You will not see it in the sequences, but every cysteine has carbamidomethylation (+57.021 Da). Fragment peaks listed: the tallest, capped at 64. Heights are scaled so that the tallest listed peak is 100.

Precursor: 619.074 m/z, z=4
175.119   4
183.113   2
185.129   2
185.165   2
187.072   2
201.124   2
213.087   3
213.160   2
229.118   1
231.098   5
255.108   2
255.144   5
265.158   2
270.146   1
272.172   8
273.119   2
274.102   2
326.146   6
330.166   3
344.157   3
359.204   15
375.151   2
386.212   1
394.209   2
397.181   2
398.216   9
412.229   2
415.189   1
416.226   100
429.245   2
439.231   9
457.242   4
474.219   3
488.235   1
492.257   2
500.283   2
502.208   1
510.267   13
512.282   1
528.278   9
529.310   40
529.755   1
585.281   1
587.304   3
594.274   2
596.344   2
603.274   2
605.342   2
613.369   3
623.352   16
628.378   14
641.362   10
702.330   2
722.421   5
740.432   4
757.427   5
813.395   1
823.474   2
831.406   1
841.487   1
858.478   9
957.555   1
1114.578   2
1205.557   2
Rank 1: GGGTALAIVTSGELDSSVTEVLGSPR (prob. 0.99)
Mods: none | Formula: C104H177N29O40 | Taxon: Homo sapiens | Precursor neutral mass: 2472.267 Da | Order not shown by the fragments: G1-T4, T10-E13, L14-T19
Marked peaks:
175.12	y1
183.11	VT-18 internal
185.13	AL internal
185.17	IV-28 internal
187.07	GE internal
201.12	VT internal
213.09	TE-18 internal
213.16	IV internal
229.12	LD internal
231.10	TE internal
255.11	b4-18
255.14	y2-17
265.16	y5(2+)
272.17	y2
273.12	b4
274.10	SGE internal
326.15	b5-18
330.17	VTE internal
344.16	b5
359.20	y3
375.15	TSGE internal
398.22	y4-18
416.23	y4
429.25	a6
439.23	b6-18
457.24	b6
500.28	a7
510.27	b7-18
512.28	y5-17
528.28	b7
529.31	y5
613.37	a8
623.35	b8-18
628.38	y6
641.36	b8
722.42	b9-18
740.43	b9
757.43	y7
823.47	b10-18
1114.58	b13

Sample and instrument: The material is from Homo sapiens. Proteins were cut into peptides with trypsin. Fragmentation technique: HCD.